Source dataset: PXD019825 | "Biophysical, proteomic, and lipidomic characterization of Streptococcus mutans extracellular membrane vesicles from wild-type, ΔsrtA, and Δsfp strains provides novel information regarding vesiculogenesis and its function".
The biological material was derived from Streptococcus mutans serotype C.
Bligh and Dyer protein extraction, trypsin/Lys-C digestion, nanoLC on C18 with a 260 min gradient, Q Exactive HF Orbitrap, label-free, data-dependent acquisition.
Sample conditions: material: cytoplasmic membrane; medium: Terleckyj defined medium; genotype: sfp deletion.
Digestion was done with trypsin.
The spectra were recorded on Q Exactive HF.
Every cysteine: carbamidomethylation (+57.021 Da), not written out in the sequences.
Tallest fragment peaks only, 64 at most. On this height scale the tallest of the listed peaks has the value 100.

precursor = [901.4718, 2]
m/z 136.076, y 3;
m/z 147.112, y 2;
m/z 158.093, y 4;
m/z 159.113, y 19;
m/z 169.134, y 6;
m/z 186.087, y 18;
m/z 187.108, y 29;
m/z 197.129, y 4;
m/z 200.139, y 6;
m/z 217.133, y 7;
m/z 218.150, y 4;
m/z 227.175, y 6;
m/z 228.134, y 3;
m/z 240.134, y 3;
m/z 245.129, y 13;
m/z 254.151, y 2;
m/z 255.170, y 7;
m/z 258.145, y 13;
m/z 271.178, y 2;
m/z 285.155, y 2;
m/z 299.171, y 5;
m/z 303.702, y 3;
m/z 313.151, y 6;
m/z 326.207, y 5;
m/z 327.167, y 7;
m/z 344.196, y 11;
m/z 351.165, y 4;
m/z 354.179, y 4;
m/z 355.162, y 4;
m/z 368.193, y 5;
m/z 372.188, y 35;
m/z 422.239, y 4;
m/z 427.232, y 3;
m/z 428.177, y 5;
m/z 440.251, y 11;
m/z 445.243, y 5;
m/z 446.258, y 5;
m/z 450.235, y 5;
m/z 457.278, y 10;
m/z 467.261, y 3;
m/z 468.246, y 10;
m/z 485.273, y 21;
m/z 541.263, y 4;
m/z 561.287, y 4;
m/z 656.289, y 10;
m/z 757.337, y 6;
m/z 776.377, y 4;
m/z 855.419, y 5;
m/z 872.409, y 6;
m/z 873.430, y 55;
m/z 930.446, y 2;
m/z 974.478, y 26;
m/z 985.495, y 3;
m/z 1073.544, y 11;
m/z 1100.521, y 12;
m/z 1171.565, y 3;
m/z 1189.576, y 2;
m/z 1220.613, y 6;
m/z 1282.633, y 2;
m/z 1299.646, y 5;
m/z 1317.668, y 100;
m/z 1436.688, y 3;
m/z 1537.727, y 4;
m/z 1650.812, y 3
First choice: SVANIPFVTPSQDLDAK (very strong, 99%)
Mods: none | Molecular formula: C80H128N20O27 | Theoretical neutral mass: 1800.9258 Da | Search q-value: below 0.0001 | Protein: Phosphoserine aminotransferase (serC, Q8DSV3) | Protein's organism: Streptococcus mutans | Observed mass: 1800.929 Da
What each peak is:
m/z 1317.668: y12
m/z 873.430: y8
m/z 372.188: b4
m/z 187.108: b2
m/z 974.478: y9
m/z 485.273: b5
m/z 159.113: a2
m/z 186.087: int(AN)
m/z 258.145: b3
m/z 245.129: int(PF)
m/z 344.196: int(PFV)
m/z 1073.544: y10
m/z 656.289: int(PSQDLD)
m/z 468.246: b5-NH3
m/z 457.278: a5
m/z 217.133: int(PF-CO)
m/z 1220.613: y11
m/z 200.139: y2-H2O
m/z 313.151: int(PSQ)
m/z 1299.646: y12-H2O
m/z 445.243: int(PFVT)
m/z 855.419: y8-H2O
m/z 446.258: y4
m/z 428.177: int(PSQD)
m/z 299.171: int(ANI)
m/z 354.179: b4-H2O
m/z 776.377: y7
m/z 218.150: y2
m/z 561.287: y5
m/z 355.162: b4-NH3
m/z 541.263: int(PSQDL)
m/z 158.093: int(AN-CO)
m/z 228.134: int(NI)
m/z 240.134: b3-H2O
m/z 467.261: b5-H2O
m/z 147.112: y1
m/z 285.155: int(VAN)